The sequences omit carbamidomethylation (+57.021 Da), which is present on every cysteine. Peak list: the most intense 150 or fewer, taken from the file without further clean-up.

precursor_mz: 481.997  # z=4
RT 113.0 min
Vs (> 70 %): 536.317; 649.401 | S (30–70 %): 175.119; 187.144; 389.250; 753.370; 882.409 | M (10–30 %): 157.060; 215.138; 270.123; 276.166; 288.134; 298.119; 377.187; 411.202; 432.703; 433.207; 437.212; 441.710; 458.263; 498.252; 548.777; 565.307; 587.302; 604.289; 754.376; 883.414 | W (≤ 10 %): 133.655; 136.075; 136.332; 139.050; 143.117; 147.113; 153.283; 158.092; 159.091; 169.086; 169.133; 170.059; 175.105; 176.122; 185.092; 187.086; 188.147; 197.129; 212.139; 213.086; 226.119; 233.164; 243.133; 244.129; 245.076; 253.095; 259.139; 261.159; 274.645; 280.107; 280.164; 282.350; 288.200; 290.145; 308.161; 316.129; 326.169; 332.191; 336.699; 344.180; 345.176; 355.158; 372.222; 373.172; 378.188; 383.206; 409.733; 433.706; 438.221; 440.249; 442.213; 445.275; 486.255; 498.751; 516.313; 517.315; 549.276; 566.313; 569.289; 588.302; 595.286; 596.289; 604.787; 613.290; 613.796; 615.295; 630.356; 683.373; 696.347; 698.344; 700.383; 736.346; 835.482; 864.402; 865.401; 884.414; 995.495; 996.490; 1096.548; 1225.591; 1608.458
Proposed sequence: TLKDELETIEGMKFDR
ID confidence: very strong, 99%
Chemical formula: C83H137N21O29S; Calculated mass: 1923.9612 Da; Bonds covered: 13 of 15; Source protein: Heat shock protein 60 (MEDL_10529, A0A8S3QF81); Order not shown by the fragments: T1-L2, K3-D4
Peaks accounted for: 175.119 y1, 290.145 y2, 437.212 y3, 565.307 y4, 696.347 y5, 753.370 y6, 377.187 y6++, 882.409 y7, 441.710 y7++, 995.495 y8, 498.252 y8++, 1096.548 y9, 548.777 y9++, 1225.591 y10, 613.290 y10++, 215.138 b2, 458.263 b4, 587.302 b5, 700.383 b6, 158.092 y1-NH3, 274.645 y4-NH3++, 736.346 y6-NH3, 864.402 y7-H2O, 432.703 y7-H2O++, 604.289 y10-H2O++, 197.129 b2-H2O, 440.249 b4-H2O, 569.289 b5-H2O, 187.144 a2, 243.133 EL internal, 244.129 KD internal, 245.076 DE internal, 326.169 LET-H2O internal, 344.180 LET internal, 355.158 KDE-H2O internal, 373.172 KDE internal, 486.255 LKDE internal, 176.122 y1 isotope, 188.147 a2 isotope, 433.207 y7-H2O++ isotope, 433.706 y7-H2O++ 2nd isotope, 442.213 y7++ isotope, 498.751 y8++ isotope, 549.276 y9++ isotope, 566.313 y4 isotope, 588.302 b5 isotope, 604.787 y10-H2O++ isotope, 613.796 y10++ isotope, 754.376 y6 isotope, 865.401 y7-H2O isotope, 883.414 y7 isotope, 884.414 y7 2nd isotope, 996.490 y8 isotope

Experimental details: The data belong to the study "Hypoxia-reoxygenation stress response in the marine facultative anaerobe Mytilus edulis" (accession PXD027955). Sample: Mytilus edulis. Experimental condition: material: digestive gland mitochondria; extract: phosphoprotein enrichment; treatment: hypoxia-reoxygenation (10 min anoxia, 15 min reoxygenation). Protein digestion was performed with trypsin. The measurements were made on Q Exactive.